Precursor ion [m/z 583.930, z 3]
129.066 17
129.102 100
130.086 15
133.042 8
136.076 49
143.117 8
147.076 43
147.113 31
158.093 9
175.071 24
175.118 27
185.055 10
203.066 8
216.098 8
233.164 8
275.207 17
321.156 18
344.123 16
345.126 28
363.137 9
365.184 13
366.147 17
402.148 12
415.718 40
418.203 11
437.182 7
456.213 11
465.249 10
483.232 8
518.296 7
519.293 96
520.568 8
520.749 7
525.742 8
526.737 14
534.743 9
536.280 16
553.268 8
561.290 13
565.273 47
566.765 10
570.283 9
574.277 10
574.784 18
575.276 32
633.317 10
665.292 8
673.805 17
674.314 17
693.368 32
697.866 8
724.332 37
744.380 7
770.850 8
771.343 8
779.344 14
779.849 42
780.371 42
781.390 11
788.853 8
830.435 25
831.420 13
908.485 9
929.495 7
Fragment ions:
129.102: y1-H2O
130.086: y1-NH3
133.042: imm. C(cam)
136.076: imm. Y
147.076: a2
147.113: y1
175.071: b2
275.207: y2
518.296: y4
536.280: y8++
633.317: y5
665.292: y10-NH3++
673.805: y10++
724.332: y11++
779.344: y12-H2O++
779.849: y12-NH3++
908.485: y7
Plausible peptides:
1) SSQTC(cam)N(deam)YKFDNEKK (confidence 0.98)
Modified residues: carbamidomethylation on C5 and deamidation on N6
Molecular formula: C73H112N20O28S
Calculated mass: 1748.7676 Da
Matched intensity: 37%
Bonds covered: 9 of 13
Precursor neutral mass: 1748.768 Da
Stretches of unproven order: C5-N6, K8-F9, N11-E12

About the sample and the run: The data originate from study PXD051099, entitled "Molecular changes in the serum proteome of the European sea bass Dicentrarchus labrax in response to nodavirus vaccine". Origin (species): Dicentrarchus labrax. The digesting enzyme was trypsin. Data acquired on Orbitrap Exploris 480.